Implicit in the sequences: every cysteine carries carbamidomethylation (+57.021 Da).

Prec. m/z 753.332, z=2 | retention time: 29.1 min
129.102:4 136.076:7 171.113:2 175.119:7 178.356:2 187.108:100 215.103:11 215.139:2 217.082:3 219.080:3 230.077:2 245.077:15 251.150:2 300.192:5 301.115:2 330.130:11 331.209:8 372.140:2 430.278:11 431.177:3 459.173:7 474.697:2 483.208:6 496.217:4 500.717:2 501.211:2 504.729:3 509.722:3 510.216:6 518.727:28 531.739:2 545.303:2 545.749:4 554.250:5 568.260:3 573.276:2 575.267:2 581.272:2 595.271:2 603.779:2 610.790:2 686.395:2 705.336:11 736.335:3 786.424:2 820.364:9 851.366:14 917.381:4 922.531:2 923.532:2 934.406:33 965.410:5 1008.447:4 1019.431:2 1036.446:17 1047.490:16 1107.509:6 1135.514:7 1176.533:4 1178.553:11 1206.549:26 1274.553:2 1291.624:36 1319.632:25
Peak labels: y_1+ 175.119; y_3+ 331.209; y_4+ 430.278; y_5+ 545.303; y_6+ 705.336; y_7+ 820.364; y_8+ 934.406; y_9+ 1047.490; y_10+ 1176.533; b_2+ 215.103; b_3+ 330.130; b_4+ 459.173; y_8-NH3+ 917.381; b_5-H2O+ 554.250; a_2+ 187.108; a_4+ 431.177; internal-DE-CO 217.082; internal-ND 230.077; internal-DE 245.077
Top candidate: DVDEINDCDVGVR
Conf.: very high, 99%
Runners-up: -
Modifications: only the fixed ones; Monoisotopic mass: 1504.6464 Da; Share of listed intensity explained: 49%; Cleavages seen: 10 of 12; Taxon: Arabidopsis thaliana; Order taken from the database: D1-V2, G11-V12

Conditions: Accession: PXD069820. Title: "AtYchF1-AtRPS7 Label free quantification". Taxonomy: Arabidopsis thaliana. Sample conditions: material: whole seedlings; time: 11 days old. Protein cleavage by trypsin. Fragmentation was carried out by HCD, with Orbitrap Fusion Lumos as the instrument.